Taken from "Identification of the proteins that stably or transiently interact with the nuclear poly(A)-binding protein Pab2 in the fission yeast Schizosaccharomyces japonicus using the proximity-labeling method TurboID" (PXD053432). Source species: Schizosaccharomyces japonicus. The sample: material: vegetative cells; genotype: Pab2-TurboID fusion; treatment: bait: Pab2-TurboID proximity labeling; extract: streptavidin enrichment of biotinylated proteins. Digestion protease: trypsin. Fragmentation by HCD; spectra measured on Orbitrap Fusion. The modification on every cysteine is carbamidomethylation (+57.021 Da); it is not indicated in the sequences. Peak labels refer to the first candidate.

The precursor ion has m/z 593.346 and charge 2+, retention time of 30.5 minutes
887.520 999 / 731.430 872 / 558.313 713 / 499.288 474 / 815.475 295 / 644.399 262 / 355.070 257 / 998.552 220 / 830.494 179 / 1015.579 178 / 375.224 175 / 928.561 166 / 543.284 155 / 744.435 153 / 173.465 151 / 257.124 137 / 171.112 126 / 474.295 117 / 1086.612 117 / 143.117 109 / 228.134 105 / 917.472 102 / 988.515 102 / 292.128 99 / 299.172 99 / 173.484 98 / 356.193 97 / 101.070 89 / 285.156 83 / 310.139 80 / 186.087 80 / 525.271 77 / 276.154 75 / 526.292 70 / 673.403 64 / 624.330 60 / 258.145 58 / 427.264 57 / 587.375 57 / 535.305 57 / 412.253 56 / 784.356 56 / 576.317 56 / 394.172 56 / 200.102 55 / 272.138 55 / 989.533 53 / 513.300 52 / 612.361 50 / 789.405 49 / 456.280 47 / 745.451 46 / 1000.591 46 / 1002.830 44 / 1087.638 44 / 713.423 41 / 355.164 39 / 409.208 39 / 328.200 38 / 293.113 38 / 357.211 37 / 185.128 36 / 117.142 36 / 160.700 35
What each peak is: imm Q (101.070); a(2)+ (143.117); b(2)+ (171.112); int AQ (200.102); y(2)-H2O+ (258.145); y(2)+ (276.154); int QGV (285.156); b(3)+ (299.172); a(4)+ (328.200); b(4)+ (356.193); y(3)-H2O+ (357.211); y(3)+ (375.224); y(4)-H2O+ (456.280); y(4)+ (474.295); y(10)-H2O++ (499.288); b(6)-NH3+ (525.271); y(11)-NH3++ (535.305); y(5)+ (587.375); y(6)+ (644.399); y(7)-H2O+ (713.423); y(7)+ (731.430); y(8)+ (830.494); y(9)+ (887.520); y(10)-NH3+ (998.552); y(10)+ (1015.579); y(11)+ (1086.612)
Shortlist:
1) VAQGVSGLVVEK	high
Mods: none; Chemical formula: C52H92N14O17; Theoretical neutral mass: 1184.6765 Da; Matched intensity: 55%; Protein match: Inosine-5'-monophosphate dehydrogenase (gua1, B6K0A5); Position in protein: 448-459; Protein's organism: Schizosaccharomyces japonicus; Order not shown by the fragments: E11-K12
Probable co-eluting peptide: NAAIAASQAIVR, charge 2, m/z 592.84; its peaks: b(2)+ (186.087); b(3)+ (257.124); y(6)+ (673.403); y(7)+ (744.435); y(8)+ (815.475); y(9)+ (928.561)